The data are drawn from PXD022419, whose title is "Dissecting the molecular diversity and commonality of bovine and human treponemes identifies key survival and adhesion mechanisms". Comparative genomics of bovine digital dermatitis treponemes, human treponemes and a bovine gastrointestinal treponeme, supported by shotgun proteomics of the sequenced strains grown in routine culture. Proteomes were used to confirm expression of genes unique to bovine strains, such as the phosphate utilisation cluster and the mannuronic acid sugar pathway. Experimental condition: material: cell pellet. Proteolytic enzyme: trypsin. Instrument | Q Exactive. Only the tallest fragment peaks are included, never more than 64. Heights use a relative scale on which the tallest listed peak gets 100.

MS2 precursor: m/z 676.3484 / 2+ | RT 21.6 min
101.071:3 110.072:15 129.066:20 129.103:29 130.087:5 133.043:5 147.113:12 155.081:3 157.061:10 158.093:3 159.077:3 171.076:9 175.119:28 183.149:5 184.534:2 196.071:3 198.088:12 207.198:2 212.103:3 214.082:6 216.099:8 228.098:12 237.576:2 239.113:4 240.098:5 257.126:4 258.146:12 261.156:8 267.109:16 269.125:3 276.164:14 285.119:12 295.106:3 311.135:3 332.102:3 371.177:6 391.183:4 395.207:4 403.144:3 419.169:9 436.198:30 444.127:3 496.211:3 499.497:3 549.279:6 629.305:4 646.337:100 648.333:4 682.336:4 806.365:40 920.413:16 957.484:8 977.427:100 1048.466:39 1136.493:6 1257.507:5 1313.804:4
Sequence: KEHPNELLDEK
Reliability: probable, 90%
Mods: none; Error: +3.2 ppm; Protein match: Inosine-5'-monophosphate dehydrogenase (HMPREF9195_00838, A0AA87TFB7); Residues whose order the peaks leave open: K1-E2, P4-L8, D9-E10
Identified fragments: 147.113 (y1) | 391.183 (y3) | 957.484 (y8) | 258.146 (b2) | 395.207 (b3) | 129.103 (y1-H2O) | 130.087 (y1-NH3) | 110.072 (imm(H))
Likely co-fragmented peptide: AGSSAGNC(cam)PIC(cam)TR (2+), giving 129.066 (b2) | 175.119 (y1) | 216.099 (b3) | 436.198 (y3) | 549.279 (y4) | 646.337 (y5) | 806.365 (y6) | 920.413 (y7) | 977.427 (y8) | 1048.466 (y9)